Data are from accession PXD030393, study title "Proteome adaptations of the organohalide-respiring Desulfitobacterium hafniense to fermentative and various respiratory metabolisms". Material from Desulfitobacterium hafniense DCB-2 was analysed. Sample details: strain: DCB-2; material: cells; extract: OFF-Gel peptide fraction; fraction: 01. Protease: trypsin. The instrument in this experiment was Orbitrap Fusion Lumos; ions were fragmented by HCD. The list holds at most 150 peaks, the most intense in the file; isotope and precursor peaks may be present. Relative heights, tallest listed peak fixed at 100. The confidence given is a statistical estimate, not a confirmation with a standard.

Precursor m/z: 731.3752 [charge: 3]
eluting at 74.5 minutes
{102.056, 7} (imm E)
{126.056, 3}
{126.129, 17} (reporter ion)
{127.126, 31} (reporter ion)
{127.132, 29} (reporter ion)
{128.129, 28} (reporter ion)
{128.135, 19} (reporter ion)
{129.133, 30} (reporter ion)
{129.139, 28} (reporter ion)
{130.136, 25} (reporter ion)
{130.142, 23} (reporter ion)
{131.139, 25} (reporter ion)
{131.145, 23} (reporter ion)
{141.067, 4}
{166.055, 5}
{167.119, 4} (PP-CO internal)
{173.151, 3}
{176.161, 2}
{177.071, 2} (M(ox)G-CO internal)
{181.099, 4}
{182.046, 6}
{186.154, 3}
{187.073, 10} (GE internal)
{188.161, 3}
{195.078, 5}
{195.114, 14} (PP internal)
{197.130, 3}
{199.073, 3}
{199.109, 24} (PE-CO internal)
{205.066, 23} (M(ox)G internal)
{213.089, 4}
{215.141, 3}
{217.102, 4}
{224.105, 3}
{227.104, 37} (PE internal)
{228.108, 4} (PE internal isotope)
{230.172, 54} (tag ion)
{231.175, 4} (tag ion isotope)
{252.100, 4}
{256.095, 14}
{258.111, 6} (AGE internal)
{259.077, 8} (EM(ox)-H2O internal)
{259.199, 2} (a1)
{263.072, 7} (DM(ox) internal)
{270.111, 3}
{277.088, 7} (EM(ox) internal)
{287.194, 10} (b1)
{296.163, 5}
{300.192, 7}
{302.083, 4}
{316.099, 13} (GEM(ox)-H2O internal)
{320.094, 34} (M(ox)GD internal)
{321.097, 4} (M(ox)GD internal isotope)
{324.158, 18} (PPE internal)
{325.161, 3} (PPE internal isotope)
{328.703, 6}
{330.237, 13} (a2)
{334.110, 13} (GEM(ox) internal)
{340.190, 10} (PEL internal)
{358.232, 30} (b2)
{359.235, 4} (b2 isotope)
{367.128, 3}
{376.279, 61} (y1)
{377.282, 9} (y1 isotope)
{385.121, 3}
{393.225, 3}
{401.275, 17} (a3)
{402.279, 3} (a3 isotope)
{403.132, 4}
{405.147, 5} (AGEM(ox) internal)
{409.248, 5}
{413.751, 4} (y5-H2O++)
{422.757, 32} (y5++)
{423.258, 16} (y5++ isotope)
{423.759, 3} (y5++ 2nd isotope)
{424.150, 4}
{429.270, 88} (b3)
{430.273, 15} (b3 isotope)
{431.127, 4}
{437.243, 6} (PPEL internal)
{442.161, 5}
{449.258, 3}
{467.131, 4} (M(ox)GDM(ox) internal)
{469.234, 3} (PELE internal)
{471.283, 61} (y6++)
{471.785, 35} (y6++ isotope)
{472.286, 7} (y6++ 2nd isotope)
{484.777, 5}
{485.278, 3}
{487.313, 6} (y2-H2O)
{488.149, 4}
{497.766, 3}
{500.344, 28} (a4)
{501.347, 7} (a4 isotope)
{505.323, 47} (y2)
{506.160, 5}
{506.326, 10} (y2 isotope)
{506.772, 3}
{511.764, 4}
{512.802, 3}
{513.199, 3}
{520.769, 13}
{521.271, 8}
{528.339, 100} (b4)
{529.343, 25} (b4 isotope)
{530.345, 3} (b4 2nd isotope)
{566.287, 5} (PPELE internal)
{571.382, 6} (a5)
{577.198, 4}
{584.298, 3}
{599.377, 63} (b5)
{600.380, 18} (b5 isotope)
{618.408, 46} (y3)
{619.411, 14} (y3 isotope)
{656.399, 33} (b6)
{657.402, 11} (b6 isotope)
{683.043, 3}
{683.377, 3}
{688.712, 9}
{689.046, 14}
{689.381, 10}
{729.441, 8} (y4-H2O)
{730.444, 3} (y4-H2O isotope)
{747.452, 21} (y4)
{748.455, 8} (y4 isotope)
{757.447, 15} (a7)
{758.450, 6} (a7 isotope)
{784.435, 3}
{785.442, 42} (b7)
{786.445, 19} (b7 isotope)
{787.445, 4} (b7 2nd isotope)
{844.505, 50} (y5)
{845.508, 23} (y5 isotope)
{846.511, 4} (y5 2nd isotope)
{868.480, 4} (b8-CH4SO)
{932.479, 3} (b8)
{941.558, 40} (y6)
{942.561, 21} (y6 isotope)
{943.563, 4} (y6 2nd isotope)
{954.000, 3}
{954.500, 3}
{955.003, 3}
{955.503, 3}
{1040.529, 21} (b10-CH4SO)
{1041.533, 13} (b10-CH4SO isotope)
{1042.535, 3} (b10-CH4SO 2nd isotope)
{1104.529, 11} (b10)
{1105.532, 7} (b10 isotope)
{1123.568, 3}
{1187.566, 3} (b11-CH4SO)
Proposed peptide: (tmt)-GAAVAGEM(ox)GDM(ox)PPELEK(tmt)
How sure: almost certain, 99%
PTMs: a TMT 6/10/11-plex tag on the N-terminus, oxidation on M8, oxidation on M11 and a TMT 6/10/11-plex tag on K17
Monoisotopic mass: 2191.0907 Da
Precursor mass error: +6.0 ppm
Bonds covered: 15 of 16
Precursor neutral mass: 2191.104 Da
Order not shown by the fragments: G9-D10